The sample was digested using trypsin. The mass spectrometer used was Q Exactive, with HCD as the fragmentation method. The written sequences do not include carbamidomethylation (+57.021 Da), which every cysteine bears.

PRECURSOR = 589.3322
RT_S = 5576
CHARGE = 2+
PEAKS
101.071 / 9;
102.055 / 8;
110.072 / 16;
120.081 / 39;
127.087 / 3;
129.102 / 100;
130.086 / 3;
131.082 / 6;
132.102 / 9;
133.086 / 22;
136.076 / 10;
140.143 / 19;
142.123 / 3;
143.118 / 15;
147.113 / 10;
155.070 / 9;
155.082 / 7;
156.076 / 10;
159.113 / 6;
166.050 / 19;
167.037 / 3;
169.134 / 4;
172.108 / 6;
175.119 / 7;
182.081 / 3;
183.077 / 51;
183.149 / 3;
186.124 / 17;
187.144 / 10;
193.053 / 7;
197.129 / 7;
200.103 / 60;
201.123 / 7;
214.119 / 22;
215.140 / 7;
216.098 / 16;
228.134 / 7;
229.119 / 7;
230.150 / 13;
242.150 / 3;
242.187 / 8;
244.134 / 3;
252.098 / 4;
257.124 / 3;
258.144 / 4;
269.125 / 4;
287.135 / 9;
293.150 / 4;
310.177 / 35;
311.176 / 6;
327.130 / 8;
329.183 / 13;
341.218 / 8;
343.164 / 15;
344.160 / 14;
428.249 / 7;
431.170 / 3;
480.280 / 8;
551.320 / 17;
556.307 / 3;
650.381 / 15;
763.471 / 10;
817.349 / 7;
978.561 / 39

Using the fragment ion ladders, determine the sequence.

Neutral precursor mass: 1176.650 Da, from m/z 589.3322 at charge 2+.

y series, read from the C-terminus, starting from water plus a proton (19.018):
y1 182.081: +163.063 = Y
y2 310.177: +128.096 = K
y4 480.280: +170.103 = perhaps A + V, or G + L/I (order unknown)
y5 551.320: +71.040 = A
y6 650.381: +99.061 = V
y7 763.471: +113.090 = L/I
y9 978.561: +215.090 = perhaps N + T, or Q + S (order unknown)
From the last y ion up to MH+: 199.10 = perhaps A + Q (order unknown)

The b ions, taken from the N-terminus, build up from a proton (1.007):
b2 200.103: +199.096 = perhaps A + Q (order unknown)
b3 287.135: +87.032 = S

Given the precursor mass, the b ion at 287.135 and the y ion at 763.471 break bonds that are 128.06 apart: Q

The steps fix {199.096}SQLVA{170.103}KY, where a mass stands for residues that they leave open. Any L could be I.

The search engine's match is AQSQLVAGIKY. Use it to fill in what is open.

199.096 Da is AQ, whose residues add up to 199.096.
170.103 Da is GI, whose residues add up to 170.106.
Total: 1176.650 Da calculated, 1176.650 Da from the precursor.

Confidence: 99%
Interpreted peaks:
182.081 → y1
310.177 → y2
480.280 → y4
551.320 → y5
650.381 → y6
763.471 → y7
978.561 → y9
200.103 → b2
287.135 → b3
293.150 → y2-NH3
183.077 → b2-NH3
269.125 → b3-H2O
172.108 → a2
228.134 → int VAG
242.150 → int AGI
329.183 → int SQL
341.218 → int QLV
428.249 → int SQLV
101.071 → Q immonium
136.076 → Y immonium